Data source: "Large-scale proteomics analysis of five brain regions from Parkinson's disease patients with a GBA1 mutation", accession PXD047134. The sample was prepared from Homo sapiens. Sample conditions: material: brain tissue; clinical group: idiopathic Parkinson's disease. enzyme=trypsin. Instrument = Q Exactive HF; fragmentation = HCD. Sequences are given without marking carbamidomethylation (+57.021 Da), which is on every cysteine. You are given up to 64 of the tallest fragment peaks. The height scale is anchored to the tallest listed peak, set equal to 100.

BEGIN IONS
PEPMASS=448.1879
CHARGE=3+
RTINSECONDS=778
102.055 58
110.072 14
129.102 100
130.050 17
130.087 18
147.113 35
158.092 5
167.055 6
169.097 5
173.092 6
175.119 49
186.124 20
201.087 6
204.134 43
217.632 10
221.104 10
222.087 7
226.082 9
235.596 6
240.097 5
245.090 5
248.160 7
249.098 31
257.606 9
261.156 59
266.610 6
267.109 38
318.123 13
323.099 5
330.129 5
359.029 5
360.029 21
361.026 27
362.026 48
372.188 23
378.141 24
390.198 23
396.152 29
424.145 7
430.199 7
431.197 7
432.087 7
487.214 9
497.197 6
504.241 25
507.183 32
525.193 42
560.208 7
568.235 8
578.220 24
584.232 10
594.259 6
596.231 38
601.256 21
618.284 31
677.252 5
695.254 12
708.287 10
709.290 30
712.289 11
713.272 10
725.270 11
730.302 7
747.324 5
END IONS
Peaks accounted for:
mz,ion
147.113,y1 +K
204.134,y2 +G
261.156,y3 +G
390.198,y4 +E
504.241,y5 +N
618.284,y6 +N
747.324,y7 +E
267.109,b2 +EH
396.152,b3 +E
525.193,b4 +E
596.231,b5 +A
725.270,b6 +E
129.102,y1-H2O
130.087,y1-NH3
186.124,y2-H2O
372.188,y4-H2O
487.214,y5-NH3
601.256,y6-NH3
730.302,y7-NH3
249.098,b2-H2O
378.141,b3-H2O
507.183,b4-H2O
578.220,b5-H2O
102.055,a1
497.197,a4
568.235,a5
173.092,EA-CO internal
201.087,EA internal
330.129,EEA internal
110.072,imm. H
Proposed peptide: EHEEAENNEGGK (99%)
Modified residues: none | Chemical formula: C52H79N17O25 | Monoisotopic mass: 1341.5433 Da | Error: -1.1 ppm | Source protein: Solute carrier family 12 member 5 (SLC12A5, Q9H2X9) | Protein positions: 100-111 | Measured neutral mass: 1341.542 Da